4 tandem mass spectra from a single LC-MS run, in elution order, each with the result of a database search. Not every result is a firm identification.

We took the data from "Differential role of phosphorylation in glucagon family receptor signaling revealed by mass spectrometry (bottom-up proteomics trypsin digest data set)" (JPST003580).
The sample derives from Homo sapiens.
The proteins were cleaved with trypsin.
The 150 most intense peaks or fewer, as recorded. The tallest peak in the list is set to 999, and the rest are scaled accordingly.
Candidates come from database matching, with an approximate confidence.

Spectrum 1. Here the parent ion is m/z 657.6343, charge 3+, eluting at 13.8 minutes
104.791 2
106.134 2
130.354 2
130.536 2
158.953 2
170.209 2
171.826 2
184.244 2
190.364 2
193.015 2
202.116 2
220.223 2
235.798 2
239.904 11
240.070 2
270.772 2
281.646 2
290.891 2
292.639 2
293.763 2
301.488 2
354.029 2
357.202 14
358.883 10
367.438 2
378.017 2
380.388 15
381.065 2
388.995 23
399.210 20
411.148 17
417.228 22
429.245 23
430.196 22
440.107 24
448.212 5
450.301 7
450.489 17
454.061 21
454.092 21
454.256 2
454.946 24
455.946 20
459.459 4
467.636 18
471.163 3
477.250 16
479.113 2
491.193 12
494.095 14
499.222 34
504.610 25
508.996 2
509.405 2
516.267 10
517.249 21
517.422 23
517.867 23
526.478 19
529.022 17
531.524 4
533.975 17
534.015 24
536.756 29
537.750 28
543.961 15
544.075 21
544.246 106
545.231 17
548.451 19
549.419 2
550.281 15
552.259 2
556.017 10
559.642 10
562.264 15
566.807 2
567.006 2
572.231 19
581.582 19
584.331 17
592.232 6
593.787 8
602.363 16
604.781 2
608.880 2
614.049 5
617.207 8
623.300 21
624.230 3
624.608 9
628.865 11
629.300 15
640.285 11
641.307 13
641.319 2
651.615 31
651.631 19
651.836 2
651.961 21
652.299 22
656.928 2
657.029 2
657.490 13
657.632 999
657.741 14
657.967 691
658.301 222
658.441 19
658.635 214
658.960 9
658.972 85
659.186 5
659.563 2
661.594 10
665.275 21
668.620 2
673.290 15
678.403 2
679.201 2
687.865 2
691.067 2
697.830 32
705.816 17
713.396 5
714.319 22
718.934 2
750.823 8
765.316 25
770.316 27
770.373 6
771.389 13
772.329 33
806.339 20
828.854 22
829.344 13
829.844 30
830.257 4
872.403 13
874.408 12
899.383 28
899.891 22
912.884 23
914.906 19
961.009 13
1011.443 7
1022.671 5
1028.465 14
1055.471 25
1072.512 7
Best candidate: no peptide assigned

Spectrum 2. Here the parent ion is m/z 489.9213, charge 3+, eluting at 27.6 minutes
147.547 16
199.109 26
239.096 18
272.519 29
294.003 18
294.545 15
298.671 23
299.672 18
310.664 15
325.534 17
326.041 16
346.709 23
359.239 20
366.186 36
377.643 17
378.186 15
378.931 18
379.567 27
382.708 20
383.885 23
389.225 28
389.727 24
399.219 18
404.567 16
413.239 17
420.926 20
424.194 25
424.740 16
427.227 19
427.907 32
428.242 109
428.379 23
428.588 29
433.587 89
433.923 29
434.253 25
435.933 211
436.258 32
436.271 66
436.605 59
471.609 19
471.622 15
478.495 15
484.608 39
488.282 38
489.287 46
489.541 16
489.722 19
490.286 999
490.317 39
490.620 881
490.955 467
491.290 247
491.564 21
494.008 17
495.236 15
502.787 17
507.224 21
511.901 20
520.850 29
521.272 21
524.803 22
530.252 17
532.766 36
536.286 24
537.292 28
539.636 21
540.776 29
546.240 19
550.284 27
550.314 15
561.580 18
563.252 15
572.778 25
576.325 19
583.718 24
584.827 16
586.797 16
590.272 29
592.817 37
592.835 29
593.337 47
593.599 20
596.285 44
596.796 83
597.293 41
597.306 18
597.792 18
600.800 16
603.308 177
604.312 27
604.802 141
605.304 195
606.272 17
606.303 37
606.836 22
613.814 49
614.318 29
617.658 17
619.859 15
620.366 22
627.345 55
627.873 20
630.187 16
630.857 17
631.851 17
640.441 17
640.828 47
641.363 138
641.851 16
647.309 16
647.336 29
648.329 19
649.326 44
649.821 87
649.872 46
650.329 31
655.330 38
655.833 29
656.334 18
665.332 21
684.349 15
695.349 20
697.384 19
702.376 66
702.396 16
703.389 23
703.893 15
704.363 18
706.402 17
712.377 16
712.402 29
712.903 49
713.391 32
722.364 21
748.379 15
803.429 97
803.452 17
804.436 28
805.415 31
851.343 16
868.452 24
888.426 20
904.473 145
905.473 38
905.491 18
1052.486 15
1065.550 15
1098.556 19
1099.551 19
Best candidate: [+57.0215]-LAQGHTTVDELAR
Posterior probability: 0.85
Lower-ranked matches: something unlisted [0.15]
Formula: C61H102N20O22 | Mass error: -3.9 ppm | Source protein: Plectin (PLEC, Q15149) | Protein's organism: Homo sapiens
Interpreted peaks:
ion	m/z
y3	359.24
QGHT internal	424.19
b4	427.23
y4	488.28
y9 2+	521.27
y10-H2O 2+	540.78
y5	603.31
y5 M+1	604.31
y11-H2O 2+	604.80
y11-NH3 2+	605.30
y11 2+	613.81
y11 2+ M+1	614.32
y12-NH3 2+	640.83
b12 2+	647.34
y12 2+	649.33
b6	665.33
y6	702.38
b7-H2O	748.38
y7	803.43
y7 M+1	804.44
y8	904.47
y8 M+1	905.47
y10	1098.56
y10 M+1	1099.55

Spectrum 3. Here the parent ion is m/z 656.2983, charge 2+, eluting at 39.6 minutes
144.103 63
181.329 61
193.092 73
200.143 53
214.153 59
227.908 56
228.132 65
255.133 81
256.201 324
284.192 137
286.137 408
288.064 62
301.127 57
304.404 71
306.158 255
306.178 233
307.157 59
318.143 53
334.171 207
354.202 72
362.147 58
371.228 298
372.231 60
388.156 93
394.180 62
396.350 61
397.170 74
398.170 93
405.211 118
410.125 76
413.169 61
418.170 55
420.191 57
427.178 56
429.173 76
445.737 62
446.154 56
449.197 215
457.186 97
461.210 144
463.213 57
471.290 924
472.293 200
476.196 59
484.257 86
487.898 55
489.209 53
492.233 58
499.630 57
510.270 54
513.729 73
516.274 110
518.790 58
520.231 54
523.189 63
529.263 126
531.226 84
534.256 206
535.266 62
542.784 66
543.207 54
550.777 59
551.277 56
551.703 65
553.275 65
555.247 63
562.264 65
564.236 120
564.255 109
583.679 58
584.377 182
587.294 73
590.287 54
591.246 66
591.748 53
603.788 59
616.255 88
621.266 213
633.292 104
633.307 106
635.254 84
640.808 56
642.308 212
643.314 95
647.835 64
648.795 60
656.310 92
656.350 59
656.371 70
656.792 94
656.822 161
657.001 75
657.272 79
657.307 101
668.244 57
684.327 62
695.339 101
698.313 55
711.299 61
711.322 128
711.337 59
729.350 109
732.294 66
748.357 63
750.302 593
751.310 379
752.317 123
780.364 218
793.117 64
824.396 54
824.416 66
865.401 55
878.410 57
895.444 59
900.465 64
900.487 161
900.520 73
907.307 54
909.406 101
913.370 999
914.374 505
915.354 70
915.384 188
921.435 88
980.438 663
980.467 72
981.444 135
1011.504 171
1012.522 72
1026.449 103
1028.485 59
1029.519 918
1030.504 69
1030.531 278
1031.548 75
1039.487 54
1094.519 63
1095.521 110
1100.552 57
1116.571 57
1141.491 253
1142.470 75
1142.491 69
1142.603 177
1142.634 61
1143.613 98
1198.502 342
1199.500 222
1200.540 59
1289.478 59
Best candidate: LGDLYEE[+57.0215]EMR
Posterior probability: 0.35
Lower-ranked matches: LGDLYEEE[+57.0215]MR [0.30]; LGDLYE[+57.0215]EEMR [0.05]; something unlisted [0.30]
Interpreted peaks for the first candidate:
ion	m/z
b3	286.14
y2	306.16
y3-NH3	418.17
GDLY internal	449.20
y6 2+	457.19
y7 2+	513.73
y9-NH3 2+	591.25
y9-NH3 2+ M+1	591.75
y4	621.27
y5-H2O	732.29
y5	750.30
y5 M+1	751.31
y5 M+2	752.32
y6	913.37
y6 M+1	914.37
y6 M+2	915.38
y7	1026.45
y8	1141.49
y8 M+1	1142.49
y9	1198.50
y9 M+1	1199.50

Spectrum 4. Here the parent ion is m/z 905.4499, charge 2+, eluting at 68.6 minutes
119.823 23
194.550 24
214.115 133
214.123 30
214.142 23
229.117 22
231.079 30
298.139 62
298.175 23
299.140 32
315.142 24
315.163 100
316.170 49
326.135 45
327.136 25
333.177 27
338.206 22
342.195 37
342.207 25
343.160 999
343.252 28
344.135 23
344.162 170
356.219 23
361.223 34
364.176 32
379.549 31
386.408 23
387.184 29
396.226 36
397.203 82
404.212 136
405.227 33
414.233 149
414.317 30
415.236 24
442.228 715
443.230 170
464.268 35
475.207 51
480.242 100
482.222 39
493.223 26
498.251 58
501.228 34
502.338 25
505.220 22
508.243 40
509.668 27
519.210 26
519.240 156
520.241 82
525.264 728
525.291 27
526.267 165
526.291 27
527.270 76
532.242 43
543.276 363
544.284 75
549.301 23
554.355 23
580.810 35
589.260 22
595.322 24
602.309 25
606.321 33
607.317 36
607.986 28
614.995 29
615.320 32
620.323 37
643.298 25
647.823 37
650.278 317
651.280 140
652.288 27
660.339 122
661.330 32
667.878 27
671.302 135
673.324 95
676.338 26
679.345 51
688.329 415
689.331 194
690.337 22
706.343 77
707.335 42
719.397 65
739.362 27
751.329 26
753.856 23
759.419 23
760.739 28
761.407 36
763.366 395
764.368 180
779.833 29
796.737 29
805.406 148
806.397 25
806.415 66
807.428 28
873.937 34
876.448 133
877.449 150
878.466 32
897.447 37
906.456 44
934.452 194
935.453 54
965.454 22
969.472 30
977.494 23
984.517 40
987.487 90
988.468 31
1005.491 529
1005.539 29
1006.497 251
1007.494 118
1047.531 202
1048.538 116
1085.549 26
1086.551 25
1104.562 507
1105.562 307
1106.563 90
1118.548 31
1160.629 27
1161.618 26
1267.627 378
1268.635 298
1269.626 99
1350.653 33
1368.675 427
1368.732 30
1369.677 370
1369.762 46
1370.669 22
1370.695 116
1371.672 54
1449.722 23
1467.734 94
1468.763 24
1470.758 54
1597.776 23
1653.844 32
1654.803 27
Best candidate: [+57.0215]-VGEVTYVELLMDAEGK
Posterior probability: 0.75
Lower-ranked matches: something unlisted [0.25]
Interpreted peaks:
ion	m/z
b2	214.12
EV internal	229.12
a3	315.16
y3	333.18
ELL-H2O internal	338.21
b3	343.16
b3 M+1	344.16
ELL internal	356.22
y4-NH3	387.18
y4	404.21
a4	414.23
a4 M+1	415.24
b4	442.23
b4 M+1	443.23
y5-H2O	501.23
y5	519.24
y5 M+1	520.24
b5-H2O	525.26
b5-H2O M+1	526.27
b5-H2O M+2	527.27
b5	543.28
b5 M+1	544.28
y6	650.28
y6 M+1	651.28
y6 M+2	652.29
b6-H2O	688.33
b6-H2O M+1	689.33
b6-H2O M+2	690.34
b6	706.34
y7	763.37
y7 M+1	764.37
b7	805.41
b7 M+1	806.42
y8	876.45
a8	906.46
b8	934.45
b8 M+1	935.45
y9-H2O	987.49
y9-NH3	988.47
y9	1005.49
y9 M+1	1006.50
y9 M+2	1007.49
b9	1047.53
b9 M+1	1048.54
y10	1104.56
y10 M+1	1105.56
y10 M+2	1106.56
b10	1160.63
y11	1267.63
y11 M+1	1268.64
y12-H2O	1350.65
y12	1368.68
y12 M+1	1369.68
y12 M+2	1370.67
y13-H2O	1449.72
y13	1467.73